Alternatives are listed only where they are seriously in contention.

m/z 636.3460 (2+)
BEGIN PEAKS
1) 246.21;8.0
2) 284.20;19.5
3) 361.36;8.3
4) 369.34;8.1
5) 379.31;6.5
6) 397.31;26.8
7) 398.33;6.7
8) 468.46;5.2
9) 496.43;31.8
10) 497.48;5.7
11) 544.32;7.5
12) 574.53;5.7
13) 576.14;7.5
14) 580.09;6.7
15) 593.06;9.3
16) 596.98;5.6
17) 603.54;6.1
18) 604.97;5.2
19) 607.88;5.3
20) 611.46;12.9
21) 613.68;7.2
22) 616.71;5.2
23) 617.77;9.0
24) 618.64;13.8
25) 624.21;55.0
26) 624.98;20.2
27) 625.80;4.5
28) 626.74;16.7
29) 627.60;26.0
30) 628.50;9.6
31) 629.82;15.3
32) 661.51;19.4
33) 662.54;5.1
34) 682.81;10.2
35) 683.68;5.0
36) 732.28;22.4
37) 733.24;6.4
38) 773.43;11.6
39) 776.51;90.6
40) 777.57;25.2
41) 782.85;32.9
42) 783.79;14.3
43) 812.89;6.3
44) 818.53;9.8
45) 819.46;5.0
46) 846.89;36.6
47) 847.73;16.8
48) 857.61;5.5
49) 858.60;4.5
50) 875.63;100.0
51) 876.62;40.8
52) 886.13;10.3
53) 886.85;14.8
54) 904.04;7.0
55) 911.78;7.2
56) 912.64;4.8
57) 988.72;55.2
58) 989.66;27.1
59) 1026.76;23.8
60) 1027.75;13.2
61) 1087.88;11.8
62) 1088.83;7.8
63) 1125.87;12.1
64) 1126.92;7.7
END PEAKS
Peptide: SPVLVDSNVDVK 99%
Molecular formula: C55H94N14O20 | Explained intensity: 61% | Bond coverage: 10 of 11 | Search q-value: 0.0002 | Observed mass: 1270.677 Da | Residues the ladder does not order: N8-V9
Fragment annotation: 246.21 = y2 | 284.20 = b3 | 361.36 = y3 | 369.34 = a4 | 379.31 = b4-H2O | 397.31 = b4 | 398.33 = b4 iso1 | 468.46 = a5 | 496.43 = b5 | 497.48 = b5 iso1 | 544.32 = y10++ | 574.53 = y5 | 593.06 = y11++ | 611.46 = b6 | 627.60 = prec-H2O++ | 661.51 = y6 | 662.54 = y6 iso1 | 776.51 = y7 | 777.57 = y7 iso1 | 857.61 = y8-H2O | 875.63 = y8 | 876.62 = y8 iso1 | 911.78 = b9 | 912.64 = b9 iso1 | 988.72 = y9 | 989.66 = y9 iso1 | 1026.76 = b10 | 1027.75 = b10 iso1 | 1087.88 = y10 | 1088.83 = y10 iso1 | 1125.87 = b11 | 1126.92 = b11 iso1

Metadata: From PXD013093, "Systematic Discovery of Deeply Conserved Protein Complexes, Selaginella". Sample origin: Selaginella moellendorffii. Enzymatic digestion was performed using trypsin. MS/MS acquired on Orbitrap Fusion Lumos. Fragment m/z values are accurate only to about 0.5.